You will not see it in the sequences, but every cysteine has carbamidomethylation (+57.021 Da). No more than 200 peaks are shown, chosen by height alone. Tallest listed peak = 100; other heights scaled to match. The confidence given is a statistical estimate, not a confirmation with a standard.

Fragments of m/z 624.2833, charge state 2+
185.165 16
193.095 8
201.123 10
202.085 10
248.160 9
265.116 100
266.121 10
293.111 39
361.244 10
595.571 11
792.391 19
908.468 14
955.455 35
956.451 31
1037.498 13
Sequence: YEYGEMNITK
Confidence in the match: 0.90
Also possible: n/a
Monoisotopic mass: 1246.5540 Da
Precursor error: -1.6 ppm
Cleavages seen: 4 of 9
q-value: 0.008
Precursor neutral mass: 1246.552 Da
Stretches of unproven order: Y1-E2, G4-N7, T9-K10
Fragment assignments: 248.16 (y2), 361.24 (y3), 792.39 (y7), 955.46 (y8), 293.11 (b2), 265.12 (a2), 266.12 (a2+i), 956.45 (y8+i)

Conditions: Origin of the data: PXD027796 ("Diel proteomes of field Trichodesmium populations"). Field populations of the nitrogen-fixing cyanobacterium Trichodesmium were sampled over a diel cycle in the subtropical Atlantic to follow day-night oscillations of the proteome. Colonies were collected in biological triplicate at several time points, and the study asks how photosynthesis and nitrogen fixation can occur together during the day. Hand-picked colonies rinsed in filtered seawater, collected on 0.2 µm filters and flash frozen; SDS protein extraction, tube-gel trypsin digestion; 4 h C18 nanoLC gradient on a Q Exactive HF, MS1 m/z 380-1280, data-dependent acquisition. Proteins were proteolysed with trypsin. Source instrument: Q Exactive HF.